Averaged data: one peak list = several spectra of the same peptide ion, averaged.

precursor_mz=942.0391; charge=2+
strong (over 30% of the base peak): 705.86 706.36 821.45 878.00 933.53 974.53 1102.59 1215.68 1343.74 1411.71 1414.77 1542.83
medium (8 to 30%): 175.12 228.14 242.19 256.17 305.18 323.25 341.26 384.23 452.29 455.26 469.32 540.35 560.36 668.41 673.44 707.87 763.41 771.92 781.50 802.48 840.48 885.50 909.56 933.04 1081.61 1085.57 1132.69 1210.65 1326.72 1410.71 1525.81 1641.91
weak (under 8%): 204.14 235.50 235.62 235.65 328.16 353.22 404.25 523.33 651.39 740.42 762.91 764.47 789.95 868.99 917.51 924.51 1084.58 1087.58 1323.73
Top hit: LKVQAQIQGDEIRVTGK [secure, 99%]
Formula: C81H143N25O26; Matched intensity: 72%; Source protein: Nucleotide-binding protein YajQ (yajQ, P0A8E7); Residues: 119-135; Protein's organism: Escherichia coli; Residues whose order the peaks leave open: none
Annotation:
204.14: y2
228.14: int VQ
242.19: b2
305.18: y3
323.25: b3-H2O
328.16: int QAQ
341.26: b3
404.25: y4
452.29: b4-NH3
469.32: b4
523.33: b5-NH3
540.35: b5
560.36: y5
651.39: b6-NH3
668.41: b6
673.44: y6
740.42: b13^2
762.91: y14-H2O^2
763.41: y14-NH3^2
764.47: b7-NH3
771.92: y14^2
781.50: b7
789.95: b14^2
802.48: y7
821.45: y15^2
840.48: b15^2
868.99: b16^2
885.50: y16^2
909.56: b8
917.51: y8
933.04: precursor-H2O^2
933.53: precursor-NH3^2
974.53: y9
1081.61: b10
1084.58: y10-H2O
1085.57: y10-NH3
1102.59: y10
1210.65: b11
1215.68: y11
1323.73: b12
1326.72: y12-NH3
1343.74: y12
1414.77: y13
1525.81: y14-NH3
1542.83: y14
1641.91: y15

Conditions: The biological source of the sample is Escherichia coli. Peptides were fragmented with HCD.